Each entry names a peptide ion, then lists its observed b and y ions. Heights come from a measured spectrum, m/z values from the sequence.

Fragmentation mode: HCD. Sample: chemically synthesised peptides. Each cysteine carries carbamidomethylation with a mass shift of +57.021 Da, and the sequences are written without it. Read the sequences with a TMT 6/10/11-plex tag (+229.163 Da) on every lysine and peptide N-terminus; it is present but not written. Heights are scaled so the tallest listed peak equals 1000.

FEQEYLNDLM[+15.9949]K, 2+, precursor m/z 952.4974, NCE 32
376.276 = 690 = y1+
377.239 = 530 = b1+
506.281 = 770 = b2+
523.311 = 200 = y2+
634.340 = 470 = b3+
636.395 = 440 = y3+
751.422 = 100 = y4+
763.382 = 930 = b4+
764.382 = 290 = y10++
865.465 = 180 = y5+
926.446 = 650 = b5+
978.549 = 120 = y6+
1039.530 = 440 = b6+
1141.612 = 130 = y7+
1153.573 = 220 = b7+
1268.600 = 1000 = b8+
1381.684 = 270 = b9+
1398.714 = 80 = y9+
1527.756 = 70 = y10+
1528.719 = 90 = b10+

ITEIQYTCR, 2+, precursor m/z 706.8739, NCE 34
175.119 = 720 = y1+
335.150 = 140 = y2+
343.254 = 900 = b1+
436.197 = 150 = y3+
444.302 = 250 = b2+
573.345 = 1000 = b3+
599.261 = 160 = y4+
686.429 = 660 = b4+
727.319 = 240 = y5+
814.487 = 880 = b5+
840.403 = 430 = y6+
969.446 = 160 = y7+
977.551 = 240 = b6+
1070.494 = 870 = y8+
1078.598 = 130 = b7+
1238.629 = 150 = b8+

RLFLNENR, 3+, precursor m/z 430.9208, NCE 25
175.119 = 210 = y1+
193.639 = 100 = b1++
250.181 = 40 = b2++
266.627 = 10 = y4++
289.162 = 680 = y2+
323.169 = 20 = y5++
323.716 = 70 = b3++
380.258 = 80 = b4++
386.271 = 20 = b1+
418.204 = 110 = y3+
437.279 = 230 = b5++
501.800 = 1000 = b6++
532.247 = 410 = y4+
558.822 = 330 = b7++
645.331 = 170 = y5+
759.508 = 10 = b4+
792.400 = 60 = y6+
873.551 = 10 = b5+
905.484 = 40 = y7+

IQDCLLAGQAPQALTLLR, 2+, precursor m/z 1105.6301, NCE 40
175.119 = 820 = y1+
288.203 = 110 = y2+
343.254 = 1000 = b1+
401.287 = 90 = y3+
471.313 = 240 = b2+
586.340 = 850 = b3+
686.456 = 80 = y6+
746.370 = 660 = b4+
859.455 = 710 = b5+
911.567 = 400 = y8+
972.539 = 450 = b6+
982.604 = 200 = y9+
1043.576 = 290 = b7+
1100.597 = 260 = b8+
1110.663 = 120 = y10+
1167.684 = 420 = y11+
1228.656 = 340 = b9+
1238.722 = 450 = y12+
1299.693 = 280 = b10+
1351.806 = 310 = y13+
1464.890 = 160 = y14+
1624.920 = 490 = y15+
1739.947 = 110 = y16+
1868.006 = 150 = y17+

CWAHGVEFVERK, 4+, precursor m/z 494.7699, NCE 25
266.692 = 50 = y2++
376.276 = 30 = y1+
390.201 = 30 = b1+
392.692 = 260 = b4++
421.202 = 130 = b5++
443.921 = 330 = y9+++
454.282 = 70 = y5++
467.600 = 20 = y10+++
470.737 = 40 = b6++
518.803 = 130 = y6++
534.268 = 20 = b11+++
535.258 = 80 = b7++
568.337 = 130 = y7++
576.280 = 100 = b2+
596.848 = 1000 = y8++
608.792 = 60 = b8++
647.317 = 340 = b3+
658.326 = 10 = b9++
665.377 = 280 = y9++
700.896 = 20 = y10++
722.848 = 10 = b10++

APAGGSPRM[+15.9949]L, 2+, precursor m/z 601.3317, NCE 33
279.137 = 40 = y2+
301.207 = 1000 = b1+
398.260 = 20 = b2+
451.232 = 60 = y9++
462.267 = 240 = b8++
469.297 = 30 = b3+
526.319 = 30 = b4+
532.291 = 30 = y4+
535.784 = 90 = b9++
583.340 = 40 = b5+
670.372 = 220 = b6+
733.366 = 30 = y7+
804.403 = 20 = y8+
901.456 = 380 = y9+

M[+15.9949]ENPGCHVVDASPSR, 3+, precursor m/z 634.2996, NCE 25
175.119 = 50 = y1+
359.204 = 40 = y3+
446.236 = 70 = y4+
484.251 = 230 = y9++
506.248 = 30 = b2+
517.273 = 340 = y5+
536.231 = 880 = b7++
564.267 = 60 = y10++
585.765 = 850 = b8++
592.777 = 10 = y11++
620.291 = 170 = b3+
632.300 = 340 = y6+
635.299 = 310 = b9++
641.304 = 180 = y12++
692.813 = 370 = b10++
698.325 = 50 = y13++
728.332 = 80 = b11++
731.368 = 1000 = y7+
762.847 = 50 = y14++
771.848 = 70 = b12++
774.365 = 100 = b5+
830.437 = 360 = y8+
863.890 = 30 = b14++
934.396 = 230 = b6+
967.496 = 100 = y9+
1071.455 = 10 = b7+
1127.526 = 20 = y10+
1184.548 = 10 = y11+

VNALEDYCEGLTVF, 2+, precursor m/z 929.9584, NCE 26
265.155 = 148 = y2+
329.239 = 74 = b1+
366.202 = 111 = y3+
443.282 = 74 = b2+
514.319 = 111 = b3+
627.403 = 370 = b4+
756.445 = 481 = b5+
871.472 = 629 = b6+
1034.536 = 1000 = b7+
1194.566 = 407 = b8+
1323.609 = 296 = b9+
1380.630 = 296 = b10+
1493.714 = 148 = b11+

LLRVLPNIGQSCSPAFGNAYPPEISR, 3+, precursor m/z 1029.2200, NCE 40
175.119 = 270 = y1+
262.151 = 50 = y2+
306.723 = 70 = b3++
343.254 = 180 = b1+
349.695 = 40 = y6++
375.235 = 210 = y3+
412.800 = 40 = b5++
456.338 = 100 = b2+
461.326 = 30 = b6++
504.278 = 40 = y4+
518.347 = 180 = b7++
574.889 = 90 = b8++
601.330 = 260 = y5+
603.400 = 170 = b9++
612.439 = 150 = b3+
667.430 = 270 = b10++
698.383 = 1000 = y6+
710.945 = 150 = b11++
790.961 = 140 = b12++
824.592 = 190 = b5+
834.477 = 210 = b13++
861.446 = 260 = y7+
918.522 = 80 = b15++
932.484 = 180 = y8+
1035.688 = 210 = b7+
1046.526 = 100 = y9+
1077.588 = 40 = b18++
1103.548 = 430 = y10+
1148.772 = 90 = b8+
1205.793 = 100 = b9+
1250.616 = 210 = y11+
1321.654 = 120 = y12+
1333.852 = 70 = b10+
1418.706 = 310 = y13+
1505.738 = 70 = y14+

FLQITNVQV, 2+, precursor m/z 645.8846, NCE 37
118.086 = 40 = y1+
246.145 = 120 = y2+
345.213 = 10 = y3+
377.239 = 160 = b1+
490.323 = 340 = b2+
618.381 = 1000 = b3+
731.465 = 360 = b4+
832.513 = 250 = b5+
946.556 = 400 = b6+
1045.624 = 60 = b7+

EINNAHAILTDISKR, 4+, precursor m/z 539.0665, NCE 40
175.119 = 300 = y1+
266.692 = 10 = y2++
310.208 = 50 = y3++
359.213 = 360 = b1+
366.750 = 990 = y4++
424.264 = 50 = y5++
454.743 = 400 = b6++
461.615 = 50 = y10+++
472.297 = 330 = b2+
474.787 = 100 = y6++
490.262 = 290 = b7++
531.329 = 330 = y7++
546.804 = 110 = b8++
586.340 = 780 = b3+
587.871 = 530 = y8++
619.409 = 50 = y3+
623.390 = 830 = y9++
691.919 = 200 = y10++
700.383 = 1000 = b4+
711.383 = 40 = b11++
727.438 = 50 = y11++
732.493 = 100 = y4+
771.420 = 990 = b5+
784.460 = 20 = y12++
841.481 = 20 = y13++
847.520 = 70 = y5+
948.568 = 180 = y6+
1061.652 = 130 = y7+
1174.736 = 60 = y8+
1245.773 = 40 = y9+

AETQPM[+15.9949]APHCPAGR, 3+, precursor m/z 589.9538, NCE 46
175.119 = 200 = y1+
232.140 = 40 = y2+
301.207 = 240 = b1+
303.178 = 40 = y3+
349.164 = 130 = y6++
397.690 = 80 = y7++
400.230 = 650 = y4+
430.250 = 600 = b2+
531.298 = 590 = b3+
555.253 = 30 = y10++
560.261 = 540 = y5+
659.356 = 1000 = b4+
697.320 = 240 = y6+
734.327 = 10 = y13++
756.409 = 50 = b5+
794.373 = 450 = y7+
865.410 = 140 = y8+
903.444 = 20 = b6+

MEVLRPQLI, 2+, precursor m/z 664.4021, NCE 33
132.102 = 39 = y1+
245.186 = 171 = y2+
361.211 = 526 = b1+
429.757 = 1000 = b5++
470.297 = 513 = y4+
478.283 = 92 = b6++
490.253 = 710 = b2+
542.313 = 434 = b7++
589.322 = 631 = b3+
598.855 = 724 = b8++
626.398 = 184 = y5+
702.406 = 500 = b4+
739.482 = 290 = y6+
838.551 = 553 = y7+
858.507 = 290 = b5+
967.594 = 566 = y8+

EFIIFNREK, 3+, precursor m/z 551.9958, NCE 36
331.213 = 428 = y3++
359.213 = 571 = b1+
376.276 = 714 = y1+
505.318 = 571 = y2+
506.281 = 571 = b2+
575.335 = 286 = b7++
619.365 = 1000 = b3+
648.387 = 428 = y8++
732.449 = 571 = b4+